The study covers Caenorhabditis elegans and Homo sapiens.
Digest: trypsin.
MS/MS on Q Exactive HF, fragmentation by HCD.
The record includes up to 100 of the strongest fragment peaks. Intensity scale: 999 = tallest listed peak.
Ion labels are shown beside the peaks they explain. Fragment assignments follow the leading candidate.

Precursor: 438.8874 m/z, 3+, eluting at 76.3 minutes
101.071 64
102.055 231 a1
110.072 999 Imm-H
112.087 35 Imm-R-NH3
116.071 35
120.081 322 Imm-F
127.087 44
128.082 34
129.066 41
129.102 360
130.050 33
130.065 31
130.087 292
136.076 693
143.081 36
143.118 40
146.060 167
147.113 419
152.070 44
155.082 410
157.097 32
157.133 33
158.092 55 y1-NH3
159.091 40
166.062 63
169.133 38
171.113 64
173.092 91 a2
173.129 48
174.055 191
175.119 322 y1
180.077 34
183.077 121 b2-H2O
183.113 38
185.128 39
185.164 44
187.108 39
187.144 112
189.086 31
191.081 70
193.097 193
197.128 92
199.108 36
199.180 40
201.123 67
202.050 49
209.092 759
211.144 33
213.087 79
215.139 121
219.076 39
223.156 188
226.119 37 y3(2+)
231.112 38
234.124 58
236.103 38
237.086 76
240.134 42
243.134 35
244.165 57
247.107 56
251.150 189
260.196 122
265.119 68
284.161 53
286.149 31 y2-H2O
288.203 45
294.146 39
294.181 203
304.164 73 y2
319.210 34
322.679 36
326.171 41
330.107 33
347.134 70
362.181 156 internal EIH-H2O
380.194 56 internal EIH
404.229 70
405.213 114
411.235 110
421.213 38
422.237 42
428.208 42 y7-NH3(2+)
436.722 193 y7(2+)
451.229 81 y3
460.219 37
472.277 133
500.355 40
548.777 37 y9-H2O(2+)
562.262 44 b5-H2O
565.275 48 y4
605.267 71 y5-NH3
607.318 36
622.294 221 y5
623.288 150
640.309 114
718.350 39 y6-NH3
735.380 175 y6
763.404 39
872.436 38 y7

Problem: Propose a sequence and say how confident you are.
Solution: EAEIHLGNFER
Estimated probability: 0.99